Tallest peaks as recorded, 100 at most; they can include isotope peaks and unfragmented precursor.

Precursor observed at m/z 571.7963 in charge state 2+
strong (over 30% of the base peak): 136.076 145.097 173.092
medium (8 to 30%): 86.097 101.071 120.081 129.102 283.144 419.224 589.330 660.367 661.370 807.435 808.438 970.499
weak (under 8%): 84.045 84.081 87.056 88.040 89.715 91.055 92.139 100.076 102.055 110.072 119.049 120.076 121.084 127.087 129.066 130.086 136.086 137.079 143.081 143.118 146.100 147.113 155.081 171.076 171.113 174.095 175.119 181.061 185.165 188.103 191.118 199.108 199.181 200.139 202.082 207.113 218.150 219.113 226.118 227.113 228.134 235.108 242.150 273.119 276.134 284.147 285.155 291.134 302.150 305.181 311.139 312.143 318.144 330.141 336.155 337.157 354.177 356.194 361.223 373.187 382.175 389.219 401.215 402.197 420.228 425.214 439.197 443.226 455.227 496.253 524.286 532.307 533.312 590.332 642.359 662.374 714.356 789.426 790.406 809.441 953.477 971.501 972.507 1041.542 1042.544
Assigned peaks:
147.113 y1
218.150 y2
305.181 y3
419.224 y4
532.307 y5
589.330 y6
660.367 y7
807.435 y8
970.499 y9
1041.542 y10
173.092 b2
336.155 b3
129.102 y1-H2O
130.086 y1-NH3
200.139 y2-H2O
401.215 y4-H2O
402.197 y4-NH3
642.359 y7-H2O
789.426 y8-H2O
790.406 y8-NH3
953.477 y9-NH3
155.081 b2-H2O
318.144 b3-H2O
145.097 a2
101.071 internal AG-CO
129.066 internal AG
143.118 internal GI-CO
171.113 internal GI
191.118 internal FA-CO
202.082 internal NS
207.113 internal AY-CO
219.113 internal FA
228.134 internal IN
235.108 internal AY
242.150 internal AGI
273.119 internal NSA
276.134 internal FAG
283.144 internal YF-CO
285.155 internal GIN
311.139 internal YF
356.194 internal AGIN
382.175 internal AYF
389.219 internal FAGI
439.197 internal YFAG
84.081 K-NH3 immonium
86.097 L/I immonium
87.056 N immonium
120.081 F immonium
136.076 Y immonium
121.084 F immonium isotope
137.079 Y immonium isotope
146.100 a2 isotope
174.095 b2 isotope
284.147 internal YF-CO isotope
312.143 internal YF isotope
337.157 b3 isotope
420.228 y4 isotope
533.312 y5 isotope
590.332 y6 isotope
661.370 y7 isotope
662.374 y7 2nd isotope
808.438 y8 isotope
809.441 y8 2nd isotope
971.501 y9 isotope
972.507 y9 2nd isotope
1042.544 y10 isotope
Best candidate: TAYFAGINSAK
Confidence in the match: confident, 99%
Could also be: none in contention
Modified residues: none; Elemental formula: C52H79N13O16; Theoretical neutral mass: 1141.5768 Da; Matched intensity: 91%; Cleavages seen: 10 of 10; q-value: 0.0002; Protein match: 3-hydroxyacyl-[acyl-carrier-protein] dehydratase (fabZ, C7G5K8); Precursor neutral mass: 1141.578 Da

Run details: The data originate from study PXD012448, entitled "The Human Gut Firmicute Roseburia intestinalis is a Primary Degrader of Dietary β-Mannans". The sample under study is from Roseburia intestinalis L1-82. Sample conditions: strain: L1-82; genome: PRJNA30005; medium: YCFA with 0.5% acetylated galactoglucomannan; time: mid-exponential phase. Cleavage enzyme: trypsin. The spectra come from Q Exactive, and fragmentation was by HCD.